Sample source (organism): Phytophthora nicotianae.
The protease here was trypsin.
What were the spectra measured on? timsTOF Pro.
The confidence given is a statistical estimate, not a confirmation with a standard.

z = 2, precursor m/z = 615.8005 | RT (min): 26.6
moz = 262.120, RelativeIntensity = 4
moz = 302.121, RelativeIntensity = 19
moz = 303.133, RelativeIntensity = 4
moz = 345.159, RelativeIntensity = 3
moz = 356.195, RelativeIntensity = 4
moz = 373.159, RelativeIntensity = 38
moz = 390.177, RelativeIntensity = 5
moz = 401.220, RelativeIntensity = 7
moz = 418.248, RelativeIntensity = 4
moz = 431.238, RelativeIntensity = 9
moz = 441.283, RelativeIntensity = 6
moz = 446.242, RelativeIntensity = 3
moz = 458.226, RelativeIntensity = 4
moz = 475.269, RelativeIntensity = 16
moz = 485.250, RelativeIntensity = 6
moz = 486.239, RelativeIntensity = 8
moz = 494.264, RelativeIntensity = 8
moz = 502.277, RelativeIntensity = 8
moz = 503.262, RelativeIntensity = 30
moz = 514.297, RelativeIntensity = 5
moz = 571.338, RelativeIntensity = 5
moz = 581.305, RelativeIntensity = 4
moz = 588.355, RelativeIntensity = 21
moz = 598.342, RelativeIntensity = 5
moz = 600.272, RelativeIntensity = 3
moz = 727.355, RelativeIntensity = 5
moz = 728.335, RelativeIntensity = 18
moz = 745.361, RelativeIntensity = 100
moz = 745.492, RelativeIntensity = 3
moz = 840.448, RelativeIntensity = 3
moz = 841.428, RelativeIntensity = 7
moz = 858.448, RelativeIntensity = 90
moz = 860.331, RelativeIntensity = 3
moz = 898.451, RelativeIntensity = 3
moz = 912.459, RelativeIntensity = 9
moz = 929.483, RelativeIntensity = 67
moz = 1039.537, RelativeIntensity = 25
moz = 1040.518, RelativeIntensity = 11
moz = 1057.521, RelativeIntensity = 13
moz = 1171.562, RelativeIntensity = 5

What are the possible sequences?
(ac)-MQALQDAQQR (99%)

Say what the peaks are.
745.361: y6
858.448: y7
929.483: y8
373.159: b3
1039.537: y9-H2O
302.121: b2
728.335: y6-NH3
1040.518: y9-NH3
912.459: y8-NH3
431.238: y3
502.277: y4
486.239: b4
841.428: y7-NH3
485.250: y4-NH3
727.355: y6-H2O
600.272: y5-NH3
345.159: a3
840.448: y7-H2O

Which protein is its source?
Oxysterol-binding protein 9 (AM587_10009624, W2LN52), residues 1 to 10 (other genes whose proteins hold it: 1).

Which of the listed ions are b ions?
b2, b3 and b4.

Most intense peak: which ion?
What appears at m/z 745.361 is y6, namely the last 6 residues (QDAQQR), charge 1+.